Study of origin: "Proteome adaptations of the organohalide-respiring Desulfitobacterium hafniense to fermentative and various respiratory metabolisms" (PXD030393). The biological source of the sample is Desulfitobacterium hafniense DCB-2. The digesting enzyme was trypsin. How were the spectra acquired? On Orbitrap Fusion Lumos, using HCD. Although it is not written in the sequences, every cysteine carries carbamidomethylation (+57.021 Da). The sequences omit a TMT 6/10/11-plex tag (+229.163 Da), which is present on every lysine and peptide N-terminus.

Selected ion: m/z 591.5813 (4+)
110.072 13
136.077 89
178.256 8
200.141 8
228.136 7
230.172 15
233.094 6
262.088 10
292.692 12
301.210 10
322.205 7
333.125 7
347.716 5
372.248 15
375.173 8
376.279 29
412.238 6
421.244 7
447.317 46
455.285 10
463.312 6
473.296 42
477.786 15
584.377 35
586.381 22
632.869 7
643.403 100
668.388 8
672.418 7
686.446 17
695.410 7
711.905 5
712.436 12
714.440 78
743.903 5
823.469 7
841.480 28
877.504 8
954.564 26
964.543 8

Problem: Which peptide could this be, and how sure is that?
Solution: AATLGAYSAM[+15.9949]NIIEQHAK (0.99)

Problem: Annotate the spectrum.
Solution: b5 = 643.403 | Y immonium = 136.077 | b6 = 714.440 | y2 = 447.317 | b3 = 473.296 | y3 = 584.377 | y1 = 376.279 | y5 = 841.480 | y6 = 954.564 | b4 = 586.381 | a6 = 686.446 | tag ion = 230.172 | y6^2+ = 477.786 | b2 = 372.248 | H immonium = 110.072 | y4 = 712.436 | y3^2+ = 292.692 | b1 = 301.210 | b3-H2O = 455.285 | M[+15.9949]N internal = 262.088 | b7 = 877.504 | M[+15.9949]NI internal = 375.173 | NI-CO internal = 200.141 | b8 = 964.543 | y5-H2O = 823.469 | NI internal = 228.136 | y4-NH3 = 695.410 | AM[+15.9949]N internal = 333.125 | y5^2+ = 421.244 | y5-H2O^2+ = 412.238 | y11-CH4SO^2+ = 711.905 | y11^2+ = 743.903

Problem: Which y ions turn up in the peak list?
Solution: y1, y2, y3, y4, y5, y6 and y11.

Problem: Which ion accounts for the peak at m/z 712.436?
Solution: m/z 712.436 is identified as y4, representing the last 4 residues (QHAK), charge 1+.

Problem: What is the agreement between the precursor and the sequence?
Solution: Theoretical m/z 591.5753; mass error +10.2 ppm.

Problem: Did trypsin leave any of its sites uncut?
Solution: None were missed.